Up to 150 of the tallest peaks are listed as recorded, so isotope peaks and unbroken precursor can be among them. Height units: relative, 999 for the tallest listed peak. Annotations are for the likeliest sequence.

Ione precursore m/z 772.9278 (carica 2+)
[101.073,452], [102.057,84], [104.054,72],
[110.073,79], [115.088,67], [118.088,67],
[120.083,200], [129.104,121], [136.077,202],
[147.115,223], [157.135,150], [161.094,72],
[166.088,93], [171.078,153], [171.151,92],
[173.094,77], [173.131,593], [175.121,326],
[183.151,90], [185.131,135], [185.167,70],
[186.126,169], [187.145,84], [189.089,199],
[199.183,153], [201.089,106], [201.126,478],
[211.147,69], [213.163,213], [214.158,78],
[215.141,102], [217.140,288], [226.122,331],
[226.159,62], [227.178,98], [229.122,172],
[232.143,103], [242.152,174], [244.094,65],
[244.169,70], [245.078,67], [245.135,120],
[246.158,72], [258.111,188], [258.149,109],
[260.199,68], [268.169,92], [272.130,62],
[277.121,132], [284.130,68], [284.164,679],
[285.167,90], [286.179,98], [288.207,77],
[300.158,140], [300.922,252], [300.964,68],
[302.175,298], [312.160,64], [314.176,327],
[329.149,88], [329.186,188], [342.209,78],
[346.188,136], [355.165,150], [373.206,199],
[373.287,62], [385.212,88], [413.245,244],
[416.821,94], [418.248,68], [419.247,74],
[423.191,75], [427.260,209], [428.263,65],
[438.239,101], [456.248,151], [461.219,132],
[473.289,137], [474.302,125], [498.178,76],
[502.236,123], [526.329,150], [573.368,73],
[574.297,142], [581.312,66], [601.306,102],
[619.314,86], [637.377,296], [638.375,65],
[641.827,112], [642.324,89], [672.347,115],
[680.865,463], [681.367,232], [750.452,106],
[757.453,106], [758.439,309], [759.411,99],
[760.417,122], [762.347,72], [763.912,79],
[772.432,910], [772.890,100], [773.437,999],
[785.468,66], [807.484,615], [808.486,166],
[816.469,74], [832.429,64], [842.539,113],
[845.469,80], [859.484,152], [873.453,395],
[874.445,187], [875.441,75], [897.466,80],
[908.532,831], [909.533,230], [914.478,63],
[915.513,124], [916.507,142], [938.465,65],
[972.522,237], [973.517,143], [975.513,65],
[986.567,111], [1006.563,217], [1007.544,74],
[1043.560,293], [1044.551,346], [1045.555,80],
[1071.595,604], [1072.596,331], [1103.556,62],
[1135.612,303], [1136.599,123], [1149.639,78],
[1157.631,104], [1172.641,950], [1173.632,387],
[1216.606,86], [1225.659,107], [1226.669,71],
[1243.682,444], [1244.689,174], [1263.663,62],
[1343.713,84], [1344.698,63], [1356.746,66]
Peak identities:
- immonium Q, 101.073
- immonium E, 102.057
- immonium M, 104.054
- immonium F, 120.083
- a2+, 157.135
- y1+, 175.121
- b2+, 185.131
- y3+, 419.247
- y11-NH3++, 672.347
- y11++, 680.865
- y11++ isotope, 681.367
- y6+, 760.417
- y8+, 1006.563
- y9+, 1135.612
- y10+, 1263.663
Peptide call: LAPQEFVNQVIMR
P(correct): 90%
Alternative assignments: nothing close
Modified residues: none
Formula: C69H113N19O19S
Error: +14.9 ppm
Share of listed intensity explained: 11%
Bonds covered: 7 of 12
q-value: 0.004
Residues the ladder does not order: L1-A2, F6-V7, N8-V10, I11-M12

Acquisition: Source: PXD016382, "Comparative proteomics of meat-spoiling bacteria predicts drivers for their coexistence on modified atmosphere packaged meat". Sample details: material: bacterial cells; medium: meat simulation medium; time: exponential growth phase. The peptides come from proteins digested with trypsin. Precursors were fragmented using HCD; instrument: Q Exactive HF-X.